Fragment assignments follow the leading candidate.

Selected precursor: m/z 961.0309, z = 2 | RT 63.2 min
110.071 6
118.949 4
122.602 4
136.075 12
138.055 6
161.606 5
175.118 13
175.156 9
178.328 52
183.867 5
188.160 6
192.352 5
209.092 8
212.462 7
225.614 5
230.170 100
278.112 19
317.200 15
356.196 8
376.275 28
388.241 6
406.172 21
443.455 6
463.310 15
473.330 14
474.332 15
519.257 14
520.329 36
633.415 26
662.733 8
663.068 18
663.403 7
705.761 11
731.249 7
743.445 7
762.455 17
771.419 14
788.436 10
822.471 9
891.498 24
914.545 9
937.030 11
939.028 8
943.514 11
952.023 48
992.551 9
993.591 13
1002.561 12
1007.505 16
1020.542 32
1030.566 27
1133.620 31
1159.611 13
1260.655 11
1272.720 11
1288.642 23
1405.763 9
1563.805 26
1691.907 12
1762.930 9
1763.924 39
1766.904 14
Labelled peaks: 376.275 y1 | 463.310 y2 | 520.329 y3 | 633.415 y4 | 762.455 y5 | 891.498 y6 | 1020.542 y7 | 1133.620 y8 | 822.471 y12²⁺ | 278.112 b2 | 406.172 b3 | 519.257 b4 | 788.436 b6 | 1030.566 b8 | 1159.611 b9 | 1288.642 b10 | 771.419 b6-NH3 | 1260.655 a10 | 952.023 prec-H2O²⁺ | 356.196 internal NQL | 136.075 Y immonium | 230.170 tag ion
Likeliest peptide: YNQLLRIEEELGSK[TMT6plex] (confidence 99%)
Modifications: a TMT 6/10/11-plex tag on K14
Calculated mass: 1920.0519 Da
Source protein: Alpha-enolase (ENO1, P06733)
Protein positions: 407-420
Neutral mass: 1920.047 Da
Order taken from the database: Y1-N2, L5-R6

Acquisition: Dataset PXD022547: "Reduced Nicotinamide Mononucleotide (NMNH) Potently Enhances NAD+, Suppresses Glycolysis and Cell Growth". Sample species: Homo sapiens. Protease used: trypsin. Acquired on Orbitrap Fusion Lumos with HCD.